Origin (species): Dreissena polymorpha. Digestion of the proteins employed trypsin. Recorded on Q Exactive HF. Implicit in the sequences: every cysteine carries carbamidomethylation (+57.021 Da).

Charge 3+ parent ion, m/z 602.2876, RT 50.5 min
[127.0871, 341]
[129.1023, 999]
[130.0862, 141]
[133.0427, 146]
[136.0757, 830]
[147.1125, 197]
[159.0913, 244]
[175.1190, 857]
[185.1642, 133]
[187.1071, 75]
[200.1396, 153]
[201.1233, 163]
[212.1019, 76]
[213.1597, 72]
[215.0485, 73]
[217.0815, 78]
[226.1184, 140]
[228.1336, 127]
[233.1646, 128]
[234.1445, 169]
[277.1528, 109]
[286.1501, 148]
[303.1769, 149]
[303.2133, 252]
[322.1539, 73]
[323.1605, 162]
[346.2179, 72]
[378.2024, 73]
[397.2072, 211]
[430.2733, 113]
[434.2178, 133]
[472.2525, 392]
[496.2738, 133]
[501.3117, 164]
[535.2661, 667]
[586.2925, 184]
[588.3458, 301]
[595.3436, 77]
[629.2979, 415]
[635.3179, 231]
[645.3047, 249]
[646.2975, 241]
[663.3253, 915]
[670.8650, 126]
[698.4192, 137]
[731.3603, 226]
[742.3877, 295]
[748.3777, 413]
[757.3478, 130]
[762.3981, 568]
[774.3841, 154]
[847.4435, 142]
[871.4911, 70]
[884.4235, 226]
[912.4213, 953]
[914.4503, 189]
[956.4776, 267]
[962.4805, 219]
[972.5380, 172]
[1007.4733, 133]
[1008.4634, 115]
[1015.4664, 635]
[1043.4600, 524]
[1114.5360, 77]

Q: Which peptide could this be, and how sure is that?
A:
1. SRIDYYGGMVQTMQR, 0.99

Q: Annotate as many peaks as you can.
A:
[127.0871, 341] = ?
[129.1023, 999] = ?
[130.0862, 141] = ?
[133.0427, 146] = ?
[136.0757, 830] = immonium Y
[147.1125, 197] = ?
[159.0913, 244] = ?
[175.1190, 857] = y1
[185.1642, 133] = ?
[187.1071, 75] = ?
[200.1396, 153] = int VQ-CO
[201.1233, 163] = ?
[212.1019, 76] = ?
[213.1597, 72] = ?
[215.0485, 73] = ?
[217.0815, 78] = ?
[226.1184, 140] = ?
[228.1336, 127] = int VQ
[233.1646, 128] = ?
[234.1445, 169] = ?
[277.1528, 109] = ?
[286.1501, 148] = y2-NH3
[303.1769, 149] = y2
[303.2133, 252] = ?
[322.1539, 73] = ?
[323.1605, 162] = y5-H2O^2
[346.2179, 72] = ?
[378.2024, 73] = ?
[397.2072, 211] = ?
[430.2733, 113] = ?
[434.2178, 133] = y3
[472.2525, 392] = b4
[496.2738, 133] = ?
[501.3117, 164] = ?
[535.2661, 667] = y4
[586.2925, 184] = ?
[588.3458, 301] = ?
[595.3436, 77] = ?
[629.2979, 415] = ?
[635.3179, 231] = b5
[645.3047, 249] = ?
[646.2975, 241] = y5-NH3
[663.3253, 915] = y5
[670.8650, 126] = ?
[698.4192, 137] = ?
[731.3603, 226] = ?
[742.3877, 295] = ?
[748.3777, 413] = ?
[757.3478, 130] = ?
[762.3981, 568] = y6
[774.3841, 154] = ?
[847.4435, 142] = ?
[871.4911, 70] = ?
[884.4235, 226] = a8
[912.4213, 953] = b8
[914.4503, 189] = ?
[956.4776, 267] = ?
[962.4805, 219] = ?
[972.5380, 172] = ?
[1007.4733, 133] = y9
[1008.4634, 115] = ?
[1015.4664, 635] = a9
[1043.4600, 524] = b9
[1114.5360, 77] = ?

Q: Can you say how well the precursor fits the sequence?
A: The calculated m/z equals 602.2872; accordingly, the error equals +0.7 ppm.

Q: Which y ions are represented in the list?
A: y1, y2, y3, y4, y5, y6 and y9.

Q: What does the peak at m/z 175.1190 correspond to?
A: Peak m/z 175.1190 -> y1: the last residue (R), charge 1+.

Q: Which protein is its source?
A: Counting factor associated protein D (DPMN_137614, A0A9D4JHU1), residues 69 to 83.